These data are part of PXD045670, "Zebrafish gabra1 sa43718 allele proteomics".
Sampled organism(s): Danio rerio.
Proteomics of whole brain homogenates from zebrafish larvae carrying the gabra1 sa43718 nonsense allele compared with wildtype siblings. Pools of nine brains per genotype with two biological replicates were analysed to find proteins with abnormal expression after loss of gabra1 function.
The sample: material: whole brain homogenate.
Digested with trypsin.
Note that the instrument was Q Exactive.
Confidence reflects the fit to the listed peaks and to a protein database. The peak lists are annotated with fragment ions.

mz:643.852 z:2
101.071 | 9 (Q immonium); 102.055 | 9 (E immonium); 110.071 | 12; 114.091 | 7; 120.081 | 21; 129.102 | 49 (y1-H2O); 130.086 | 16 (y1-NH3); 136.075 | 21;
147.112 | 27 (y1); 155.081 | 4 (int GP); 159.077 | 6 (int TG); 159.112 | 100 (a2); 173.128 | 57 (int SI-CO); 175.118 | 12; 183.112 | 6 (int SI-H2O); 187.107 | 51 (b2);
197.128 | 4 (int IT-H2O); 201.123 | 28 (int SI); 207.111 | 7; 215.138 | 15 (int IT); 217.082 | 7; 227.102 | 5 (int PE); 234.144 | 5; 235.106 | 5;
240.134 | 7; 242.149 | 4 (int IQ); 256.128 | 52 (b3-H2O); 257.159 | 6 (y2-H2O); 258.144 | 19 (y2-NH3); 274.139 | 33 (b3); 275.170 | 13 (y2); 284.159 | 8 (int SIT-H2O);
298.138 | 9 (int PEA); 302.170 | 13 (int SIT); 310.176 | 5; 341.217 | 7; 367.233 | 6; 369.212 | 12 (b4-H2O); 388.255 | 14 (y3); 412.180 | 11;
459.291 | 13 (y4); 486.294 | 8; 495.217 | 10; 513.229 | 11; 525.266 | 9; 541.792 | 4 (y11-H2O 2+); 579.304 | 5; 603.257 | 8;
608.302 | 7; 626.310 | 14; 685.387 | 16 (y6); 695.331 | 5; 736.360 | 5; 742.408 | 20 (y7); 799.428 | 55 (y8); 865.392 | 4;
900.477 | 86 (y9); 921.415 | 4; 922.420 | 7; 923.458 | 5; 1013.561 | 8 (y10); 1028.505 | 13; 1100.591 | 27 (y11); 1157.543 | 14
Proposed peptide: SVSITGGPEAIQK, 99%
Matched intensity: 75%
Protein match: Far upstream element-binding protein 2 (khsrp, A0A8M1ND02)
Protein positions: 153-165
Neutral mass: 1285.689 Da